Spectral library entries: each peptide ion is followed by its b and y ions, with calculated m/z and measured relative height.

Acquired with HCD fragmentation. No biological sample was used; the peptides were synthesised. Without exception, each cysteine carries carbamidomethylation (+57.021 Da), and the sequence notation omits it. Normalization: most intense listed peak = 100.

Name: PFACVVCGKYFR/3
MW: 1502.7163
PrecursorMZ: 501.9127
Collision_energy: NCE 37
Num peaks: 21
175.119 42 y1
245.128 24 b2
316.166 16 b3
322.187 11 y2
335.687 2 y5++
415.703 18 y6++
465.237 10 y7++
476.196 19 b4
485.251 29 y3
514.771 5 y8++
575.265 9 b5
594.786 12 y9++
613.346 11 y4
630.305 13 y10++
670.367 50 y5
703.839 4 y11++
830.398 100 y6
929.466 76 y7
1028.535 29 y8
1188.565 11 y9
1259.602 3 y10

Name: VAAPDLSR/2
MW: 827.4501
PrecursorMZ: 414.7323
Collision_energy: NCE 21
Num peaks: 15
171.113 73 b2
175.119 1 y1
242.150 33 b3
245.635 1 y4++
262.151 1 y2
294.161 57 y5++
329.680 63 y6++
339.203 1 b4
365.198 1 y7++
375.235 6 y3
490.262 7 y4
567.314 1 b6
587.315 100 y5
658.352 65 y6
729.389 30 y7

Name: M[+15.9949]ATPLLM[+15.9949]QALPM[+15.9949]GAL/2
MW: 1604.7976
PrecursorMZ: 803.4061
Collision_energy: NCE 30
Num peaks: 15
132.102 6 y1
203.139 2 y2
219.080 22 b2
260.160 1 y3
320.127 14 b3
407.196 5 y4
417.180 3 b4
504.249 100 y5
530.264 5 b5
617.333 7 y6
643.348 8 b6
790.384 4 b7
918.442 3 b8
989.479 12 b9
1102.563 14 b10